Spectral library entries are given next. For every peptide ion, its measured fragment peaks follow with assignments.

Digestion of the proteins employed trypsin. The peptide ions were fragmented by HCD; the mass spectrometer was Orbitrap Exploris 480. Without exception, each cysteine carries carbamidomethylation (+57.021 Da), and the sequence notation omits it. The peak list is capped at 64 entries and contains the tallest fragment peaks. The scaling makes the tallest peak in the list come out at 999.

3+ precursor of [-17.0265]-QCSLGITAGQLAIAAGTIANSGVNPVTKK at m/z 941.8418
121.348 51
129.102 100 y1-H2O
152.057 43
173.128 47
230.113 395 internal-TAG
250.083 44
268.092 62
272.069 53 b2
276.169 45
329.181 63
341.089 131 b3-H2O
359.101 317 b3
370.208 47 internal-AGQL
373.184 76
376.255 38 y3
426.178 78
438.199 60
441.246 46
444.191 156 a4
454.174 130 b4-H2O
472.184 266 b4
511.197 40 b5-H2O
529.206 658 b5
542.293 56
572.365 96
614.298 55 a6
642.288 77 b6
725.328 71 b7-H2O
743.343 65 b7
764.927 40
820.968 48 y17++
835.455 64
835.948 91
842.499 55 y8
856.486 91 y18++
913.036 42 y19++
913.531 100
943.483 294
970.544 46
977.564 48
1005.572 230 y21++
1006.071 422 y21++ iso1
1041.097 177 y22++
1041.588 315
1083.111 49 y23-NH3++
1086.570 45
1091.619 639 y23++
1092.113 999 y23++ iso1
1114.611 103 y11
1148.157 94 y24++
1176.668 203 y25++
1177.166 377 y25++ iso1
1191.114 103
1198.650 72
1227.699 41 y12
1297.730 51
1298.712 42
1385.766 165 y14
1456.826 97 y15
1527.852 131 y16
1528.859 169 y16 iso1
1640.954 62 y17
1641.948 68 y17 iso1
1712.956 40
Certainty: secure, 99%

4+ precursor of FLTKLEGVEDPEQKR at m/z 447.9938
101.071 107 immonium Q
102.055 65 immonium E
104.053 54
120.081 999 immonium F
129.066 97
129.102 375 internal-GV-CO
130.086 43
136.076 35
147.113 150
157.097 28 internal-GV
157.133 61
175.119 87 y1
186.124 57
198.058 60
199.108 27 internal-PE-CO
215.139 39 internal-LT
227.102 36 internal-PE
230.149 84 internal-TK
231.112 34
233.164 282 a2
243.108 90
245.077 26 internal-ED
261.159 58 b2
262.138 51
278.154 30
279.083 30
281.079 43
311.180 27
314.183 36
329.187 649 y5++
371.231 25 internal-KLE
386.701 59 y6++
402.247 29
415.747 58
431.193 45
431.273 92 y3
442.219 37 y7-H2O++
476.589 35 y12+++
482.242 78
510.269 99 y13+++
515.335 50
529.266 74 y9++
547.964 35 y14+++
553.279 188
560.314 89 y4
584.784 29 y10-H2O++
593.787 66 y10++
595.357 32
614.399 115
650.328 132 y11++
652.348 73
657.366 208 y5
710.323 31
714.383 35 y12++
714.886 35 y12++ iso1
749.370 37
764.429 34
765.412 30
766.392 80
771.392 39
772.396 66 y6
872.436 86
901.434 53 y7
985.525 31
Certainty: secure, 99%

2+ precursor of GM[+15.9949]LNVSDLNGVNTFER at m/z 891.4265
120.081 53 immonium F
124.039 165
129.102 172
136.075 70
138.055 122
147.113 91
168.065 52
175.119 166 y1
188.037 169
200.103 97
204.086 88
205.064 507 b2
228.134 216 internal-LN
304.163 76 y2
318.146 142 b3
372.184 56
415.162 87 b4-NH3
432.189 150 b4
450.233 51
451.229 81 y3
467.262 79 b5-CH4SO
486.236 95
503.264 97 a5
514.234 134 b5-NH3
531.255 230 b5
552.277 75 y4
666.321 305 y5
686.374 108
745.344 52
765.391 82 y6
787.410 53
822.410 392 y7
828.415 51
838.401 53
846.407 54 b8
859.428 58 p-CH4SO++
873.420 130
875.468 65
882.429 106 p-H2O++
883.445 112
936.453 359 y8
937.444 267
972.540 79
1038.550 55
1049.534 238 y9
1054.529 56
1057.106 83
1063.509 109
1085.637 57
1098.603 76
1134.534 77
1139.612 69
1164.568 304 y10
1226.630 59
1233.583 66 y11-H2O
1234.574 93 y11-NH3
1251.596 999 y11
1350.665 271 y12
1428.660 77
1447.667 58 y13-NH3
1464.706 241 y13
1554.756 58
1577.783 84 y14
1579.841 54
Certainty: secure, 99%